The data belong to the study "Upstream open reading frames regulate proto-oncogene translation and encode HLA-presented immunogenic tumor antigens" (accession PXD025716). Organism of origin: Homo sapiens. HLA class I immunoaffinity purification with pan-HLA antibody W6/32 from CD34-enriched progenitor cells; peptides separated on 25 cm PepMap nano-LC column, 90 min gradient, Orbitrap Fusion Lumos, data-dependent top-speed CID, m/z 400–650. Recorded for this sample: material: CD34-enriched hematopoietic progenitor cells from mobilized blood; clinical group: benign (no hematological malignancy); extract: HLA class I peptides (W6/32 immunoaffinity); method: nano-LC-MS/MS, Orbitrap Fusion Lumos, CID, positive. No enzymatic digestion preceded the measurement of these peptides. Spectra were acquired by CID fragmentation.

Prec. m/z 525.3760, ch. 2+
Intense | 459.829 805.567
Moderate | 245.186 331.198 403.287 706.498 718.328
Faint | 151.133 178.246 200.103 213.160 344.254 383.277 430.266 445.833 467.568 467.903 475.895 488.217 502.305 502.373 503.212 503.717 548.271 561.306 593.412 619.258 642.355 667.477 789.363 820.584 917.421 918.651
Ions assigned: 245.186 is y2, 344.254 is y3, 667.477 is y6, 383.277 is b3, 593.412 is b5, 706.498 is b6, 805.567 is b7, 403.287 is b7^2+, 918.651 is b8, 459.829 is b8^2+, 213.160 is internal IV
Interpretation: RLIPIIVLL (secure, 99%)
Calculated mass: 1048.7372 Da
Backbone bonds with an ion: 5 of 8
Protein match: Unconventional myosin-Ig (MYO1G, B0I1T2)
Organism: Homo sapiens
Stretches of unproven order: R1-I3, P4-I5
Probably co-isolated: NLMEMVAQL/2 at m/z 524.76, with 331.198 is y3, 430.266 is y4, 488.217 is b4, 561.306 is y5, 619.258 is b5, 718.328 is b6, 789.363 is b7, 917.421 is b8